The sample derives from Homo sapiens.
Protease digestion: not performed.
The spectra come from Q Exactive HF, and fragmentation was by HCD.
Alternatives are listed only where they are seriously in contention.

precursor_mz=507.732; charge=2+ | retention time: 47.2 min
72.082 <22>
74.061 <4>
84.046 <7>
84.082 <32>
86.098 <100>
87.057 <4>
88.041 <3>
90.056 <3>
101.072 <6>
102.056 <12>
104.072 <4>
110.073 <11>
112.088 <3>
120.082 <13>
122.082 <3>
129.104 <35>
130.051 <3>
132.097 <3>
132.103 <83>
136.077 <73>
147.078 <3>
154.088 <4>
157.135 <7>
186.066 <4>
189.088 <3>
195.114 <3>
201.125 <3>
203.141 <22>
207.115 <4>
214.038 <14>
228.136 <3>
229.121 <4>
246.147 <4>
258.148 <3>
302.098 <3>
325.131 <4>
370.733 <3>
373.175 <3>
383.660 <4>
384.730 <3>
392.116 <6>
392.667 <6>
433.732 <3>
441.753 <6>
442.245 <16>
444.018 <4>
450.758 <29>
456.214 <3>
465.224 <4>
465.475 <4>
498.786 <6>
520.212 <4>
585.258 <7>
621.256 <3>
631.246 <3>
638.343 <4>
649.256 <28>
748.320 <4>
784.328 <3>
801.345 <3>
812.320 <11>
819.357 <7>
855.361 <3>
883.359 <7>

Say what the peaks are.
84.046: immonium E-H2O | 84.082: immonium K-NH3 | 86.098: immonium L/I | 88.041: immonium D | 102.056: immonium E | 132.103: y1 | 136.077: immonium Y | 203.141: y2 | 258.148: b2 | 325.131: b5++ | 373.175: b3 | 392.116: EDM(ox) internal | 456.214: b4-CH4SO | 520.212: b4 | 585.258: b5-CH4SO | 621.256: a5 | 631.246: b5-H2O | 649.256: b5 | 748.320: b6-CH4SO | 784.328: a6 | 812.320: b6 | 819.357: b7-CH4SO | 855.361: a7 | 883.359: b7

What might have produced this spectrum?
KEDM(ox)EYAL (99%)

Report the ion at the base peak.
The identity of the m/z 86.098 peak is immonium L/I: the immonium ion of leucine or isoleucine.

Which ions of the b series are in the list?
b2, b3, b4, b5, b6 and b7.

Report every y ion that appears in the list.
y1 and y2.